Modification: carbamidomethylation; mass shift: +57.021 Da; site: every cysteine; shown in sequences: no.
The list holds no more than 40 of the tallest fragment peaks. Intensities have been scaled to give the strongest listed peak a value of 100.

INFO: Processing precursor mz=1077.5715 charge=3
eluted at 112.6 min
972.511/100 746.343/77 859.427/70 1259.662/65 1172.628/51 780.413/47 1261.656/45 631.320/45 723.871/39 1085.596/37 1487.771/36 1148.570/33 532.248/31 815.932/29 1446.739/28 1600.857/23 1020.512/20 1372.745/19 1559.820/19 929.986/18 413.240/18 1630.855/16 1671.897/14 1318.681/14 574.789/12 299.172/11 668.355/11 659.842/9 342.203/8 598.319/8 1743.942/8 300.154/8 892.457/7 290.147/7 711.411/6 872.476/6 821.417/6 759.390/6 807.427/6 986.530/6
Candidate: LVEAAEAHAQQLGQLALN[Deamidated]LSSIILDVNQDR
Match confidence: confident
Could also be: none in contention
Monoisotopic mass: 3229.6943 Da
Precursor error: -0.5 ppm
Share of listed intensity explained: 97%
Bonds covered: 22 of 29
Precursor neutral mass: 3229.693 Da
Annotation: 290.147 y2; 532.248 y4; 631.320 y5; 746.343 y6; 859.427 y7; 972.511 y8; 1085.596 y9; 1172.628 y10; 1259.662 y11; 1372.745 y12; 1487.771 y13; 1600.857 y14; 1671.897 y15; 342.203 b3; 413.240 b4; 821.417 b8; 892.457 b9; 1020.512 b10; 1148.570 b11; 574.789 b11++; 1261.656 b12; 1318.681 b13; 659.842 b13++; 1446.739 b14; 723.871 b14++; 1559.820 b15; 780.413 b15++; 1630.855 b16; 815.932 b16++; 1743.942 b17; 872.476 b17++; 929.986 b18++; 986.530 b19++; 807.427 b16-NH3++; 299.172 int(QLG); 300.154 int(VEA)

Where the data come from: Sample: Homo sapiens. enzyme=trypsin. Fragmentation: HCD.